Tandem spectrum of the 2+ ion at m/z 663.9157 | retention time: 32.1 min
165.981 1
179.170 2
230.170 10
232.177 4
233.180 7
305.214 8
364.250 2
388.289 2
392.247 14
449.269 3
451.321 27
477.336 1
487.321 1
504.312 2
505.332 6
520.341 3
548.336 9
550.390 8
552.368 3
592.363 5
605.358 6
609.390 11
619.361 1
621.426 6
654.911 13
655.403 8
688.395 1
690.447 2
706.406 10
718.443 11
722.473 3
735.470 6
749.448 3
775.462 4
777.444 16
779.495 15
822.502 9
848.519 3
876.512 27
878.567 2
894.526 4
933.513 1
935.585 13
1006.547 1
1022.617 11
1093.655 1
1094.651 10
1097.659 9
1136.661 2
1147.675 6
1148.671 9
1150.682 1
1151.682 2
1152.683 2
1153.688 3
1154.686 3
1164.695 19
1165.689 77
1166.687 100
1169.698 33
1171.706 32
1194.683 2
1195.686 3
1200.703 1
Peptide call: (tmtpro)-SGVGLGTK(tmtpro)
Confidence in the match: confident, 99%
Not ruled out: none found
Molecular formula: C46[13C]14H105N11[15N]4O17
Precursor error: +0.3 ppm
Matched intensity: 31%
Protein: Proteasome adapter and scaffold protein ECM29 (Ecpas, Q6PDI5)
Stretches of unproven order: none
Peak annotations: 876.512 = b(7) | 451.321 = y(1) | 779.495 = y(5) | 392.247 = b(1) | 935.585 = y(7) | 654.911 = p-H2O^2 | 718.443 = b(5) | 609.390 = y(3) | 548.336 = b(3) | 655.403 = p-NH3^2 | 305.214 = whole tag | 605.358 = b(4) | 592.363 = y(3)-NH3 | 775.462 = b(6) | 520.341 = a(3) | 722.473 = y(4) | 449.269 = b(2) | 848.519 = a(7) | 552.368 = y(2) | 690.447 = a(5) | 878.567 = y(6) | 364.250 = a(1)

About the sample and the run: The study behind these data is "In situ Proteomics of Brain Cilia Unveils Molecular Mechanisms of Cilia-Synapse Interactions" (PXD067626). The sample is from Mus musculus. Recorded for this sample: extract: streptavidin-enriched biotinylated proteins; fraction: fraction 9. The digesting enzyme was trypsin. The experiment used HCD for fragmentation.